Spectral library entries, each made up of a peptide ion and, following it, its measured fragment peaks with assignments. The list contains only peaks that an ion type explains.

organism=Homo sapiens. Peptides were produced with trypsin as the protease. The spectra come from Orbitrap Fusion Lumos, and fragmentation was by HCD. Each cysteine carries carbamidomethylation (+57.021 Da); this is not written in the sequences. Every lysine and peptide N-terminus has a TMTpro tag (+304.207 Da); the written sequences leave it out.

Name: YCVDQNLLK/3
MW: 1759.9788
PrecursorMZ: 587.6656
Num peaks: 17
136.075 7 imm(Y)
215.102 7 int(VD)
243.108 5 int(QN)
244.092 10 int(DQ)
305.214 11 cleaved tag
451.319 100 y(1)
468.277 36 b(1)
564.403 87 y(2)
600.313 7 a(2)
628.307 66 b(2)
677.488 13 y(3)
699.381 11 a(3)
727.376 43 b(3)
791.530 7 y(4)
842.403 49 b(4)
970.461 19 b(5)
1084.503 24 b(6)
Assignment confidence: near certain

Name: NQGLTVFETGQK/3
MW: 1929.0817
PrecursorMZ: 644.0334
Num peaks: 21
120.080 45 imm(F)
277.117 25 int(FE)
305.214 18 cleaved tag
419.257 21 b(1)
451.319 99 y(1)
547.314 24 b(2)
562.351 18 y(2)-NH3
579.377 31 y(2)
604.336 67 b(3)
636.398 69 y(3)
689.420 14 a(4)
717.420 52 b(4)
737.446 52 y(4)
800.456 100 b(5)-H2O
818.466 86 b(5)
848.478 16 y(5)-H2O
866.489 18 y(5)
899.524 24 b(6)-H2O
917.535 53 b(6)
1013.554 24 y(6)
1064.600 12 b(7)
Assignment confidence: near certain

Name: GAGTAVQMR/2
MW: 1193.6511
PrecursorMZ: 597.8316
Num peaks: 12
158.092 24 y(1)-NH3
175.118 76 y(1)
289.132 20 y(2)-NH3
362.235 13 b(1)
417.191 13 y(3)-NH3
490.295 13 b(3)
591.340 25 b(4)
662.378 100 b(5)
761.446 64 b(6)
762.386 14 y(7)
833.424 23 y(8)
889.505 41 b(7)
Assignment confidence: near certain

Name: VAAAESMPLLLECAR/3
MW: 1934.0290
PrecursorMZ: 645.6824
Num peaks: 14
175.119 19 y(1)
305.214 35 cleaved tag
404.283 23 b(1)
475.320 20 b(2)
535.229 15 y(4)
546.357 51 b(3)
617.394 36 b(4)
648.312 29 y(5)
746.436 25 b(5)
761.396 39 y(6)
815.457 33 b(6)-H2O
833.468 33 b(6)
874.479 20 y(7)
971.532 100 y(8)
Assignment confidence: near certain